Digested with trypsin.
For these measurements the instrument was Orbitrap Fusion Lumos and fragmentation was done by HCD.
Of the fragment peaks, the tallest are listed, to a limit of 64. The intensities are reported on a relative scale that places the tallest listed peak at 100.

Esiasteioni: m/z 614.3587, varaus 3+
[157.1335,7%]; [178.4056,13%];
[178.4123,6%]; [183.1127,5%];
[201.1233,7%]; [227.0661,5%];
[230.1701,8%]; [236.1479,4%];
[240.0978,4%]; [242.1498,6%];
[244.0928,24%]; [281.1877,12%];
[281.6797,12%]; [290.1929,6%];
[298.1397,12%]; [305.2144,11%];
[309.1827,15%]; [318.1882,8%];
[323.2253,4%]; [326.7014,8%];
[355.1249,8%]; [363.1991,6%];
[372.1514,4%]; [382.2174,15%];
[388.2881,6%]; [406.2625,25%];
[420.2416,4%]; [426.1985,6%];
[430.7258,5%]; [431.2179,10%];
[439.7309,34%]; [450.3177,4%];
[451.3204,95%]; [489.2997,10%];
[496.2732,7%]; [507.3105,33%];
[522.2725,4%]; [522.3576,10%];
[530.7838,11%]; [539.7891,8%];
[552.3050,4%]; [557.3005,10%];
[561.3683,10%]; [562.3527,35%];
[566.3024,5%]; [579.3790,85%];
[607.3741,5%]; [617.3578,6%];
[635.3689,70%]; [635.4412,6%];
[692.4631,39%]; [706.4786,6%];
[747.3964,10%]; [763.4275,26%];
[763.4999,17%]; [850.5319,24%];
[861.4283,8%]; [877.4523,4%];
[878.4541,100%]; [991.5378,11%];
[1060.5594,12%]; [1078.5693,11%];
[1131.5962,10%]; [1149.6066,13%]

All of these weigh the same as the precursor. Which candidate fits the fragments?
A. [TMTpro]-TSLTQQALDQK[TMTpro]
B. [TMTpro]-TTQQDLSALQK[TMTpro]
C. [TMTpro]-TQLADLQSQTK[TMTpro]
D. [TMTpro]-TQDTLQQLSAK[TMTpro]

The answer is [TMTpro]-TTQQDLSALQK[TMTpro], option B. Count the b and y ions that match: 4 for A, 14 for B, 2 for C and 5 for D.

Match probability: 99%
Interpreted peaks:
m/z 451.3204: y1
m/z 579.3790: y2
m/z 290.1929: y2++
m/z 692.4631: y3
m/z 763.4999: y4
m/z 850.5319: y5
m/z 406.2625: b1
m/z 507.3105: b2
m/z 635.3689: b3
m/z 763.4275: b4
m/z 878.4541: b5
m/z 991.5378: b6
m/z 1078.5693: b7
m/z 1149.6066: b8
m/z 561.3683: y2-H2O
m/z 562.3527: y2-NH3
m/z 281.6797: y2-NH3++
m/z 489.2997: b2-H2O
m/z 617.3578: b3-H2O
m/z 861.4283: b5-NH3
m/z 1060.5594: b7-H2O
m/z 1131.5962: b8-H2O
m/z 607.3741: a3
m/z 183.1127: internal LS-H2O
m/z 201.1233: internal LS
m/z 242.1498: internal LQ
m/z 244.0928: internal QD
m/z 372.1514: internal QQD
m/z 305.2144: tag ion